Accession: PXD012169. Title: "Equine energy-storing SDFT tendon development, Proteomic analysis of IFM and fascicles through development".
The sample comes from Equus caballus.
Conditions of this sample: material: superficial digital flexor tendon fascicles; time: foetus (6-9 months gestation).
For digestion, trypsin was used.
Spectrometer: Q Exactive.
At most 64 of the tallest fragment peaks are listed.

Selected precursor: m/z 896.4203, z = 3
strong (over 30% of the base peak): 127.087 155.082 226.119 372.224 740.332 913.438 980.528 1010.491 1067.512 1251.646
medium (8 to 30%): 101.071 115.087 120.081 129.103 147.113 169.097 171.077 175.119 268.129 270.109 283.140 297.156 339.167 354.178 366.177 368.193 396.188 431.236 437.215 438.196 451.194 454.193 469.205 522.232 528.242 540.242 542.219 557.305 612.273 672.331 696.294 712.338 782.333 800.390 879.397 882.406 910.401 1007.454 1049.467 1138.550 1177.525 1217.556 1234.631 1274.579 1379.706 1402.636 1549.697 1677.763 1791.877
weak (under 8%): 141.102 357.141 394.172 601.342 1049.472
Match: GAPGDRGEP[Oxidation]GPP[Oxidation]GPAGFAGPP[Oxidation]GADGQPGAK
Certainty: 0.70
Neutral mass: 2686.239 Da
Annotation: 101.071 (a2), 120.081 (imm F), 127.087 (PG-CO internal), 129.103 (y1-H2O), 141.102 (AP-CO internal), 147.113 (y1), 155.082 (PG internal), 169.097 (AP internal), 171.077 (P[Oxidation]G internal), 226.119 (b3), 268.129 (P[Oxidation]GP internal), 270.109 (PGD internal), 283.140 (b4), 339.167 (P[Oxidation]GPA internal), 354.178 (QPGA internal), 357.141 (GEP[Oxidation]G internal), 372.224 (y4), 396.188 (P[Oxidation]GPAG internal), 438.196 (P[Oxidation]GPP[Oxidation]G internal), 454.193 (PP[Oxidation]GAD internal), 542.219 (P[Oxidation]GADGQ internal), 557.305 (y6), 612.273 (PGDRGE internal), 672.331 (y7), 712.338 (a8), 740.332 (b8), 800.390 (y9), 879.397 (b20-NH3 2+), 882.406 (a10), 910.401 (b10), 913.438 (y10), 1007.454 (b11), 1010.491 (y11), 1067.512 (y12), 1138.550 (y13), 1177.525 (b13), 1274.579 (b14), 1402.636 (b16), 1549.697 (b17), 1677.763 (b19)